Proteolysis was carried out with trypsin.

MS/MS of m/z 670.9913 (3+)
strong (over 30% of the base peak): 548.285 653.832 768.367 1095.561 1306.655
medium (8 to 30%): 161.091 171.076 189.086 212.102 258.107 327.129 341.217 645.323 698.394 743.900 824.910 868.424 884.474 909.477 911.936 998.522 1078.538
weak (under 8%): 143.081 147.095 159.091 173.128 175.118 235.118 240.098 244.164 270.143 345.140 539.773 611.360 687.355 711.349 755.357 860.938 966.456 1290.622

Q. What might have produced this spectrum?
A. TSSSLNDPNPNWSNRPPK
Est. probability: 0.99
Could also be: -

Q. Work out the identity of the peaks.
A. 159.091 (imm(W)) | 161.091 (a2) | 171.076 (b2-H2O) | 189.086 (b2) | 212.102 (int. PN) | 244.164 (y2) | 258.107 (b3-H2O) | 327.129 (int. NDP) | 341.217 (y3) | 345.140 (b4-H2O) | 539.773 (y9-NH3 2+) | 548.285 (y9 2+) | 611.360 (y5) | 645.323 (y11-NH3 2+) | 653.832 (y11 2+) | 698.394 (y6) | 711.349 (y12 2+) | 755.357 (int. PNWSNR) | 768.367 (y13 2+) | 824.910 (y14 2+) | 868.424 (y15 2+) | 884.474 (y7) | 911.936 (y16 2+) | 998.522 (y8) | 1078.538 (y9-NH3) | 1095.561 (y9) | 1306.655 (y11)

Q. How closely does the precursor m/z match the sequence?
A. Using the theoretical m/z of 670.9924, one obtains an error of -1.7 ppm.